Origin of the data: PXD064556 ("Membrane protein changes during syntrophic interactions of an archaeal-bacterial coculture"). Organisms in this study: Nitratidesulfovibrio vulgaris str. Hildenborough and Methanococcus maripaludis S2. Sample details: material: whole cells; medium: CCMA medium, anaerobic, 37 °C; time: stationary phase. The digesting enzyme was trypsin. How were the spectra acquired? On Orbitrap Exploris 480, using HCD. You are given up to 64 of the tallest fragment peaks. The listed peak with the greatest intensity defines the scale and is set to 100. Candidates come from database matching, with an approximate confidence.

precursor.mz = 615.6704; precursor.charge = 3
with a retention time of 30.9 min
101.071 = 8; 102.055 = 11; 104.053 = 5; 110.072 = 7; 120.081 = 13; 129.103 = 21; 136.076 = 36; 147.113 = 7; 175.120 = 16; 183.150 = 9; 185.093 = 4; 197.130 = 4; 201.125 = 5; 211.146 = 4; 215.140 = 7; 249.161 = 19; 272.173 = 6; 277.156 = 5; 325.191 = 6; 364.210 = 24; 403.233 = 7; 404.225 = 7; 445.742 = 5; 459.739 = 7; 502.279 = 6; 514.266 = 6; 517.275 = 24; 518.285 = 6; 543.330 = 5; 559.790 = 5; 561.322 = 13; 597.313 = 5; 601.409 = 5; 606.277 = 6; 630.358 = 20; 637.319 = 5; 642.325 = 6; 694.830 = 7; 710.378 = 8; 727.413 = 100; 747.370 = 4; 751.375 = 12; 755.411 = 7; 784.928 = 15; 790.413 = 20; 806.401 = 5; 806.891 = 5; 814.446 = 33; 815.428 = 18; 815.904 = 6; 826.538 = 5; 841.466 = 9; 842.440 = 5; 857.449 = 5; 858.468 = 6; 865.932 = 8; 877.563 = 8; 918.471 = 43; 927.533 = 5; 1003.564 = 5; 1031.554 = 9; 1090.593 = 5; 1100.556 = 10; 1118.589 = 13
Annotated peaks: y1 at 175.120, y3 at 403.233, y4 at 517.275, y5 at 630.358, y6 at 727.413, y6 2+ at 364.210, y7 at 814.446, y8 at 927.533, y13 2+ at 784.928, y14 2+ at 841.466, b2 at 277.156, b6 at 790.413, b7 at 918.471, b7 2+ at 459.739, b8 at 1031.554, b9 at 1118.589, a2 at 249.161, a8 at 1003.564, a9 at 1090.593, int(PL-CO) at 183.150, int(SP) at 185.093, int(LS) at 201.125, int(PL) at 211.146, int(PLN) at 325.191, int(ERLD) at 514.266, Q immonium at 101.071, E immonium at 102.055, Y immonium at 136.076
Candidate: YLERLDQLSPLNVER
Estimated probability: 99%
Competing matches: none close
Modifications: none
Formula: C81H133N23O26
Theoretical neutral mass: 1843.9792 Da
Mass error: +5.5 ppm
Intensity explained: 64%
Bond coverage: 10 of 14
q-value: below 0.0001
Species: Nitratidesulfovibrio vulgaris
Neutral mass: 1843.989 Da
Order taken from the database: E3-D6, V13-E14